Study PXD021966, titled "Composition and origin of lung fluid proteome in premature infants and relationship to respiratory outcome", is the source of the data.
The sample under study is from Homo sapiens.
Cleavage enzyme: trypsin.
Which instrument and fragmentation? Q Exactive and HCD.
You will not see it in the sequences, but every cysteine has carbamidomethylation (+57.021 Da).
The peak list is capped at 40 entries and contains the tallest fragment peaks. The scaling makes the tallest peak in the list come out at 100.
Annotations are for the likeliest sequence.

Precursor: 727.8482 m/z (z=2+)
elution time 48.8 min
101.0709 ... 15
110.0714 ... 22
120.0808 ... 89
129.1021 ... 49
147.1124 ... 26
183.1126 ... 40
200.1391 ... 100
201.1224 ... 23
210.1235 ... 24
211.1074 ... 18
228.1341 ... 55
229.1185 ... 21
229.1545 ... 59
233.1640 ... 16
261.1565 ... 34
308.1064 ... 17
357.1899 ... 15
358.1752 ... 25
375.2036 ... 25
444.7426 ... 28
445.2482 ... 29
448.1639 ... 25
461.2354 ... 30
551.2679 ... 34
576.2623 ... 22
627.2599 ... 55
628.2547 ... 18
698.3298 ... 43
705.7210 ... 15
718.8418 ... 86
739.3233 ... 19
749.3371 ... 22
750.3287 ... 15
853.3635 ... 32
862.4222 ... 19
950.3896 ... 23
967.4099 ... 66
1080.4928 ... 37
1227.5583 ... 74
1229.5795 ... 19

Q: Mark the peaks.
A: {"101.07": "a1", "120.08": "imm. F", "129.10": "y1-H2O", "147.11": "y1", "200.14": "a2", "210.12": "b2-H2O", "211.11": "b2-NH3", "228.13": "b2", "261.16": "y2", "357.19": "b3-H2O", "358.18": "b3-NH3", "375.20": "b3", "461.24": "y4", "576.26": "y5", "718.84": "parent-H2O²⁺", "739.32": "y6", "853.36": "y7", "950.39": "y8-NH3", "967.41": "y8", "1080.49": "y9", "1227.56": "y10"}

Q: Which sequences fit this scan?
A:
* QVFLNNYDAENK [near certain, 99%]

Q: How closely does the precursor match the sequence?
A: The error is -1.3 ppm relative to the theoretical m/z of 727.8492.

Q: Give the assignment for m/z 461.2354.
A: m/z 461.2354 is due to y4, that is, the last 4 residues (AENK), charge 1+.